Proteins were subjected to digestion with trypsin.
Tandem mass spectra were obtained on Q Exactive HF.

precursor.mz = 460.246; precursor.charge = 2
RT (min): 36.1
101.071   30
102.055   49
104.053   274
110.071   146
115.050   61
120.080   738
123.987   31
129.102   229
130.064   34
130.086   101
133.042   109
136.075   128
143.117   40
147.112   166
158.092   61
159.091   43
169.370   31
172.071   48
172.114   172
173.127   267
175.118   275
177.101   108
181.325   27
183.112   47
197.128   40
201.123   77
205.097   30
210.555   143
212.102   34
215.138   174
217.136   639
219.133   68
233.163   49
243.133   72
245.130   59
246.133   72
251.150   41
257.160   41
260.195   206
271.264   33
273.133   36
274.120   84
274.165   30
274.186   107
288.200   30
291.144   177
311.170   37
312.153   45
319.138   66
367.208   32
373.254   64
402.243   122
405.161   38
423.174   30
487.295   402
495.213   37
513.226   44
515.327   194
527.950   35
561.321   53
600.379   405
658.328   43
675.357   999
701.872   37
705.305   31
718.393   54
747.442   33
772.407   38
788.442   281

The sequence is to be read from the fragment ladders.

The precursor m/z of 460.246 at charge 2+ translates to a neutral mass of 918.477 Da.

y-ion ladder, read starting at the C-terminus, from H2O plus a proton (19.018):
y1 175.118: +156.100 = R
y2 274.186: +99.068 = V
y3 402.243: +128.057 = Q
y4 515.327: +113.084 = L/I
y5 675.357: +160.030 = C(+57.02)
y6 788.442: +113.085 = L/I
What remains between the final y ion and the whole peptide (MH+)? 131.04 = M

b series | from N-terminus | start H+ (1.007):
b2 245.130: +244.123 = possibly F + P, or L/I + M (order not shown)
b3 405.161: +160.031 = C(+57.02)

We match the spectrum to MLC(+57.02)LQVR, calculated mass 918.478 Da. Caveat: nothing in these steps tells L from I.

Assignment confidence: 0.99
Explained peaks: 675.357 y5 | 217.136 a2 | 788.442 y6 | 175.118 y1 | 104.053 M immonium | 515.327 y4 | 402.243 y3 | 133.042 C(cam) immonium | 274.186 y2 | 158.092 y1-NH3 | 245.130 b2 | 658.328 y5-NH3 | 257.160 y2-NH3 | 405.161 b3 | 101.071 Q immonium